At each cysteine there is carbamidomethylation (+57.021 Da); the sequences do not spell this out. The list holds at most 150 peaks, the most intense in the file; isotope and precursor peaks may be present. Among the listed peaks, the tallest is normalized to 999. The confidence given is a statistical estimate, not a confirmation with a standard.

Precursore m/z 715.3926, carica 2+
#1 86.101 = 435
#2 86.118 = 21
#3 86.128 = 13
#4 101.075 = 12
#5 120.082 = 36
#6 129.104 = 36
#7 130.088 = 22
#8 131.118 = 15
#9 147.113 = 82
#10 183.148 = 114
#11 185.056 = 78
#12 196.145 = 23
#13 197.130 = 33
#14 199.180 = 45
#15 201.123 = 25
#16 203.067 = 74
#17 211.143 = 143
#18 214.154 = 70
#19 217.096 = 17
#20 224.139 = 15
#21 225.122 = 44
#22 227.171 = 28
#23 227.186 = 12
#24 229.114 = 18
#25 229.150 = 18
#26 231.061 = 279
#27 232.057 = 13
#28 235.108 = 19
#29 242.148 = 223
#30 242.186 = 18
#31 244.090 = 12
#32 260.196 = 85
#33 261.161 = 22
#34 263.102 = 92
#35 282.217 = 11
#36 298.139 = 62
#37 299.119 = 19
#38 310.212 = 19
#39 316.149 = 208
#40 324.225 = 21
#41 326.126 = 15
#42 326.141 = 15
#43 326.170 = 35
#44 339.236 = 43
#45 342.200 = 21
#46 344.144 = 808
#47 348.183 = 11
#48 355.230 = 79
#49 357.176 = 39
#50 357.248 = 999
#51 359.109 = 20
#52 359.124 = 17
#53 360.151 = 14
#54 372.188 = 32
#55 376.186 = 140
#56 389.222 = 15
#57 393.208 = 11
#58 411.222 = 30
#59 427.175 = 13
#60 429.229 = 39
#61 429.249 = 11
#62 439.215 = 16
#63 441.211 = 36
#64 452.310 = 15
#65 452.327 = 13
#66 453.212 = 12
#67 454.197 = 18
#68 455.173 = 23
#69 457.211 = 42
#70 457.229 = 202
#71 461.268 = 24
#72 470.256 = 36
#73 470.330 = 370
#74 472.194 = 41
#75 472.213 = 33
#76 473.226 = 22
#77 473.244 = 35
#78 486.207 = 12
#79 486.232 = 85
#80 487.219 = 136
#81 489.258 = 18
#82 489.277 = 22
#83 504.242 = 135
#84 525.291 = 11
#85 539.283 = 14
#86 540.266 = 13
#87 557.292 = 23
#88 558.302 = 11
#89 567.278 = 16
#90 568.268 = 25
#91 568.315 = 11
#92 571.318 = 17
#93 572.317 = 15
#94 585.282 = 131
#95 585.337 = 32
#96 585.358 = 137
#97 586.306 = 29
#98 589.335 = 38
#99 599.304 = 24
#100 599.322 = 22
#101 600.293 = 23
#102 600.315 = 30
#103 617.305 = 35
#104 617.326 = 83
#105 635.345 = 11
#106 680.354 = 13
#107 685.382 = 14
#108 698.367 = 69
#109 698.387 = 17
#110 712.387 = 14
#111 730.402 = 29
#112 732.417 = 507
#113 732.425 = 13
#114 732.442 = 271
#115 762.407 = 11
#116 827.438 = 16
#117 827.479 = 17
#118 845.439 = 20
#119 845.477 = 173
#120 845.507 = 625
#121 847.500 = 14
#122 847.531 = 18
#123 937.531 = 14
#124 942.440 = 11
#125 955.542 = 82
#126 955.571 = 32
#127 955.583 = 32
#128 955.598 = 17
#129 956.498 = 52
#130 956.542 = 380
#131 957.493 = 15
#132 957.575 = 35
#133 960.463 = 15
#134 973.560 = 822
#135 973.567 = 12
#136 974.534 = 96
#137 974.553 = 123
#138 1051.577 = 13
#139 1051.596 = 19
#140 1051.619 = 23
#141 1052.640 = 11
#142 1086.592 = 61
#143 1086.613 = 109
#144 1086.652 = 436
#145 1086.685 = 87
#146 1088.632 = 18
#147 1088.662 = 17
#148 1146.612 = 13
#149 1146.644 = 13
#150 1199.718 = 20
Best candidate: DDIIQIFDLPLK
Reliability: confident
Elemental formula: C67H108N14O20
Calculated monoisotopic mass: 1428.7864 Da
Precursor error: -11.0 ppm
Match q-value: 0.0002
Order not shown by the fragments: none
Annotated peaks:
m/z 147.113: y1 +K
m/z 260.196: y2 +L
m/z 357.248: y3 +P
m/z 470.330: y4 +L
m/z 585.358: y5 +D
m/z 732.417: y6 +F
m/z 845.507: y7 +I
m/z 973.560: y8 +Q
m/z 1086.652: y9 +I
m/z 1199.718: y10 +I
m/z 231.061: b2 +DD
m/z 344.144: b3 +I
m/z 457.229: b4 +I
m/z 585.282: b5 +Q
m/z 698.367: b6 +I
m/z 845.439: b7 +F
m/z 960.463: b8 +D
m/z 130.088: y1-17
m/z 242.186: y2-18
m/z 339.236: y3-18
m/z 955.571: y8-18
m/z 956.542: y8-17
m/z 439.215: b4-18
m/z 567.278: b5-18
m/z 568.268: b5-17
m/z 680.354: b6-18
m/z 827.438: b7-18
m/z 942.440: b8-18
m/z 203.067: a2
m/z 316.149: a3
m/z 429.229: a4
m/z 557.292: a5
m/z 183.148: int LP-28
m/z 211.143: int LP
m/z 214.154: int IQ-28
m/z 235.108: int FD-28
m/z 242.148: int IQ
m/z 263.102: int FD
m/z 324.225: int LPL
m/z 326.170: int DLP
m/z 342.200: int DII
m/z 355.230: int IIQ
m/z 376.186: int IFD
m/z 470.256: int DIIQ
m/z 504.242: int QIFD
m/z 120.082: Imm-F

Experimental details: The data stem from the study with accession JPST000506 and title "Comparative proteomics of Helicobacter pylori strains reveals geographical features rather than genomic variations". The sample: organism: Helicobacter pylori. Peptides were generated by digestion with trypsin.